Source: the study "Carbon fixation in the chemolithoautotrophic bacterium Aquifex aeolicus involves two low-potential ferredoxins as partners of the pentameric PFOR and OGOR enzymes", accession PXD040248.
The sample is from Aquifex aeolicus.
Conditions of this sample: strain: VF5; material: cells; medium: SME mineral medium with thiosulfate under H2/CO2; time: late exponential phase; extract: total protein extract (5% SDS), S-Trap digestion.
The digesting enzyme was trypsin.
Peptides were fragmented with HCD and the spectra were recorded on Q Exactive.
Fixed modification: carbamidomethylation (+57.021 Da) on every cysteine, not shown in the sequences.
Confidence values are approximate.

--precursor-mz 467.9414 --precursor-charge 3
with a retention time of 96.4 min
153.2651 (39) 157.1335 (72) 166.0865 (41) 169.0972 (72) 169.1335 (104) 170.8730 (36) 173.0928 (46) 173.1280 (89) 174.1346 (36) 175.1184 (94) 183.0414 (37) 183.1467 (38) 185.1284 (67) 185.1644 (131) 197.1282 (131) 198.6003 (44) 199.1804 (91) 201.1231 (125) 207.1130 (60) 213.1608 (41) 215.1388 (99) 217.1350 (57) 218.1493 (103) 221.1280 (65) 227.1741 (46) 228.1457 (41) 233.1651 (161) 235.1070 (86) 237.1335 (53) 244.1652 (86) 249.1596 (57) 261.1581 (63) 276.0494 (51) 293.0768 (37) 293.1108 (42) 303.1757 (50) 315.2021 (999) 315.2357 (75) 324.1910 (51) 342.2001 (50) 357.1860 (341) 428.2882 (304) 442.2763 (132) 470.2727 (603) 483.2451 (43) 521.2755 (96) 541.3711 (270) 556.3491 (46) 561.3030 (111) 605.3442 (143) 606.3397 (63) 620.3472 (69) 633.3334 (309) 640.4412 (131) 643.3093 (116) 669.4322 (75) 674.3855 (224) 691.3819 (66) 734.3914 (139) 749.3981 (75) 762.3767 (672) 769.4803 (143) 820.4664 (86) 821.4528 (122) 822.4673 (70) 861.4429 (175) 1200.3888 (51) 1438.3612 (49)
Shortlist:
#1 RAEIYEVILPAK [0.99]
Modified residues: none
Monoisotopic mass: 1400.8028 Da
Mass error: -0.3 ppm
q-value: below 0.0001
From protein: Lon protease (lon, O66605)
Taxon: Aquifex aeolicus
Observed mass: 1400.802 Da
Stretches of unproven order: R1-A2, A11-K12
Peaks accounted for: 218.1493: y2+ +AK; 315.2021: y3+ +P; 428.2882: y4+ +L; 541.3711: y5+ +I; 640.4412: y6+ +V; 769.4803: y7+ +E; 228.1457: b2+ +RA; 357.1860: b3+ +E; 470.2727: b4+ +I; 633.3334: b5+ +Y; 762.3767: b6+ +E; 861.4429: b7+ +V; 201.1231: y2-NH3+; 442.2763: a4+; 169.0972: int PA; 185.1644: int VI-CO; 199.1804: int IL-CO; 213.1608: int VI; 227.1741: int IL; 293.1108: int YE; 324.1910: int EVI-H2O; 342.2001: int EVI